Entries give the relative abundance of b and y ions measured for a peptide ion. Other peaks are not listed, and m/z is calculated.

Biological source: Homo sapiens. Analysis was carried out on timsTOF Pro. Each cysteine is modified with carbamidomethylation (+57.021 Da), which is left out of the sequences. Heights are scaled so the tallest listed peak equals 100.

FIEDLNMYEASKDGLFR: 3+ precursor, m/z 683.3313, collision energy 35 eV
390.202 -- 51 (b3)
492.293 -- 54 (y4)
505.229 -- 44 (b4)
511.767 -- 48 (y9++)
593.299 -- 100 (y10++)
607.320 -- 57 (y5)
658.819 -- 58 (y11++)
715.840 -- 66 (y12++)
721.337 -- 77 (b12++)
735.415 -- 6 (y6)
772.382 -- 29 (y13++)
822.447 -- 32 (y7)
829.896 -- 65 (y14++)
893.484 -- 16 (y8)
894.417 -- 60 (y15++)
950.959 -- 61 (y16++)
1022.527 -- 24 (y9)
1185.590 -- 31 (y10)
1316.630 -- 41 (y11)

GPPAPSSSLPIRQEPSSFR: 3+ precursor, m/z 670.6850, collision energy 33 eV
593.304 -- 16 (y5)
594.288 -- 21 (b7)
608.825 -- 56 (y10++)
709.375 -- 69 (b14++)
794.404 -- 68 (b9)
795.915 -- 43 (y14++)
844.442 -- 94 (y15++)
844.934 -- 83 (b17++)
879.960 -- 90 (y16++)
928.487 -- 100 (y17++)

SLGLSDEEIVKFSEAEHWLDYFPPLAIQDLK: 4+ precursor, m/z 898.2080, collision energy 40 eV
449.274 -- 73 (y8++)
497.800 -- 100 (y9++)
571.334 -- 60 (y10++)
616.366 -- 52 (y5)
687.404 -- 11 (y6)
710.380 -- 54 (y12++)
831.373 -- 49 (b8)
897.540 -- 70 (y8)
994.593 -- 61 (y9)
1029.494 -- 58 (b18++)
1143.550 -- 60 (b20++)

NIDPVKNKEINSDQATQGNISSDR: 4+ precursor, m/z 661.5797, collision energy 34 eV
228.134 -- 45 (b2)
343.161 -- 55 (b3)
464.210 -- 45 (y4)
577.294 -- 68 (y5)
689.813 -- 41 (y13++)
691.337 -- 94 (y6)
734.376 -- 41 (b13++)
748.358 -- 100 (y7)
781.420 -- 45 (b7)
798.405 -- 56 (b14++)
833.923 -- 28 (b15++)
876.417 -- 45 (y8)
884.447 -- 55 (b16++)
977.465 -- 30 (y9)
1034.009 -- 56 (b19++)
1176.560 -- 43 (y11)

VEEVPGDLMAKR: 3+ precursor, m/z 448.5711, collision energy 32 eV
309.691 -- 43 (y5++)
358.161 -- 46 (b3)
444.242 -- 29 (y8++)
505.292 -- 100 (y4)
558.298 -- 12 (y10++)
618.376 -- 41 (y5)
726.330 -- 26 (b7)

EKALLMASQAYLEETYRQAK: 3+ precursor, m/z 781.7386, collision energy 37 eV
486.763 -- 56 (b9++)
839.921 -- 100 (b15++)
844.460 -- 35 (b8)
894.933 -- 83 (y15++)
972.518 -- 44 (b9)
1008.017 -- 65 (y17++)
1043.555 -- 6 (b10)
1099.052 -- 51 (b19++)
1319.703 -- 6 (b12)
1371.690 -- 30 (y11)

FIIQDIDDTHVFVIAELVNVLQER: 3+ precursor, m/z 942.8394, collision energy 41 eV
432.220 -- 73 (y3)
545.304 -- 45 (y4)
644.373 -- 82 (y5)
649.325 -- 90 (b11++)
758.416 -- 100 (y6)
772.393 -- 71 (b13++)
857.484 -- 50 (y7)
928.975 -- 66 (b16++)
1049.052 -- 54 (y18++)
1099.611 -- 49 (y9)
1163.108 -- 98 (y20++)
1170.648 -- 19 (y10)
1283.679 -- 85 (y22++)

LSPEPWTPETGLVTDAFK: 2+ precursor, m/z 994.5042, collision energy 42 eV
365.218 -- 29 (y3)
427.219 -- 58 (b4)
480.245 -- 30 (y4)
524.271 -- 52 (b5)
581.293 -- 8 (y5)
680.361 -- 43 (y6)
811.398 -- 65 (b7)
951.515 -- 41 (y9)
1177.610 -- 100 (y11)
1278.658 -- 25 (y12)

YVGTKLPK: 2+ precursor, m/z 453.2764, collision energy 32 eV
244.166 -- 65 (y2)
549.303 -- 90 (b5)
586.392 -- 72 (y5)
643.414 -- 100 (y6)
742.482 -- 55 (y7)

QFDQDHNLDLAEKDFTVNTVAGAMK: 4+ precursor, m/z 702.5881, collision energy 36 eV
349.190 -- 100 (y3)
391.161 -- 51 (b3)
406.212 -- 65 (y4)
477.249 -- 63 (y5)
576.317 -- 28 (y6)
634.247 -- 43 (b5)
677.365 -- 62 (y7)
691.361 -- 62 (y13++)
755.882 -- 59 (y14++)
791.401 -- 39 (y15++)
791.408 -- 57 (y8)
890.476 -- 7 (y9)
991.524 -- 39 (y10)